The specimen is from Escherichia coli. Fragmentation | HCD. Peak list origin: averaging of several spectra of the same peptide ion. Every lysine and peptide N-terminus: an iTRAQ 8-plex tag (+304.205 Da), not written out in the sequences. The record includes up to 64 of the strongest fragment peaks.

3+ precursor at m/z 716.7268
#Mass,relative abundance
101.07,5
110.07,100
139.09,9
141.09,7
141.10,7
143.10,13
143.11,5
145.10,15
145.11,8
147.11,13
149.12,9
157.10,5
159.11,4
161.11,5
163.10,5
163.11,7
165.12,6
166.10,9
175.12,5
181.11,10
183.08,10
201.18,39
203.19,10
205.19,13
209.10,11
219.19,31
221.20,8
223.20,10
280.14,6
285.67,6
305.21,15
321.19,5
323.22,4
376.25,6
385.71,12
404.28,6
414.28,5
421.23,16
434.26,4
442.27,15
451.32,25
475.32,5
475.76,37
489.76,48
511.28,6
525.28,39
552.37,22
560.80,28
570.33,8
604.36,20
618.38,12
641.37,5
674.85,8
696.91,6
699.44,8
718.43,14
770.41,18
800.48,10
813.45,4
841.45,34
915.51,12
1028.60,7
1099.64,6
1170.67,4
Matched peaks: 101.07 imm(Q), 110.07 imm(H), 181.11 internal-AH-CO, 209.10 internal-AH, 280.14 internal-AHA, 285.67 b2++, 305.21 whole tag, 321.19 b3++, 385.71 b4++, 414.28 a1, 421.23 b5++, 442.27 b1, 451.32 y1, 489.76 b6++, 525.28 b7++, 552.37 y2, 560.80 b8++, 570.33 b2, 641.37 b3, 674.85 b10++, 699.44 y3, 770.41 b4, 800.48 y4, 813.45 a5, 841.45 b5, 915.51 y5, 1028.60 y6, 1099.64 y7, 1170.67 y8
Rank 1: HQAEAHAAIDTFTK [99%]
Elemental formula: C81[13C]14H150N26[15N]2O28 | Explained intensity: 57% | Taxon: Escherichia coli